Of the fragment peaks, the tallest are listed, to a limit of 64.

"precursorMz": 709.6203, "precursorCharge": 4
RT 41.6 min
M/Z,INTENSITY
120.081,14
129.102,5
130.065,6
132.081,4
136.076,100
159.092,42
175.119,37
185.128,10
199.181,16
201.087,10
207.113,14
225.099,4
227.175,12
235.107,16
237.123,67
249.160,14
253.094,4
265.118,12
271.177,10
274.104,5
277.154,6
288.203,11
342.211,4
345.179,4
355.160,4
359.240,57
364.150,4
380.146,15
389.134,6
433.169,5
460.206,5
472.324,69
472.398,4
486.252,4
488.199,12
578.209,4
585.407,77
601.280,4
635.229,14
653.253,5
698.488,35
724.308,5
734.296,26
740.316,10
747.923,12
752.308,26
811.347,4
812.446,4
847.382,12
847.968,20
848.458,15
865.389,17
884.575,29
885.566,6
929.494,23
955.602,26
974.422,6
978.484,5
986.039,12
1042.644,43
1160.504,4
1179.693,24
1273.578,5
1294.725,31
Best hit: TYDSEGVILYAESIDHSAWLLIALR, near certain
Modified residues: none; Chemical formula: C130H199N31O40; Theoretical neutral mass: 2834.4491 Da; Explained intensity: 88%; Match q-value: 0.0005; Protein match: Vitamin K-dependent protein S (PROS1, P07225); Position in protein: 331-355; Precursor neutral mass: 2834.452 Da; Order taken from the database: T1-Y2, S4-V7, S13-I14
Assignments: immonium Y = 136.076, immonium W = 159.092, y_1+ = 175.119, internal IA = 185.128, internal IL-CO = 199.181, internal AE = 201.087, internal YA-CO = 207.113, internal HS = 225.099, internal IL = 227.175, internal YA = 235.107, a_2+ = 237.123, internal LY-CO = 249.160, internal DH = 253.094, b_2+ = 265.118, y_2-NH3+ = 271.177, internal SEG = 274.104, internal LY = 277.154, y_2+ = 288.203, y_3-NH3+ = 342.211, y_3+ = 359.240, internal YAE = 364.150, b_3+ = 380.146, y_4+ = 472.324, b_5-H2O+ = 578.209, y_5+ = 585.407, b_6-H2O+ = 635.229, y_6+ = 698.488, b_7-H2O+ = 734.296, y_13++ = 747.923, b_7+ = 752.308, y_14++ = 812.446, b_8-H2O+ = 847.382, y_15++ = 847.968, b_8+ = 865.389, y_7+ = 884.575, y_16++ = 929.494, y_8+ = 955.602, b_9+ = 978.484, y_17++ = 986.039, y_9+ = 1042.644, y_10+ = 1179.693, y_11+ = 1294.725

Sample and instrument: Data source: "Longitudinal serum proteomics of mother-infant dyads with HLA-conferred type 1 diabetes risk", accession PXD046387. The specimen is from Homo sapiens. Experimental condition: material: serum; clinical group: HLA-conferred type 1 diabetes risk. The proteins underwent trypsin digestion. For these measurements the instrument was Q Exactive HF and fragmentation was done by HCD.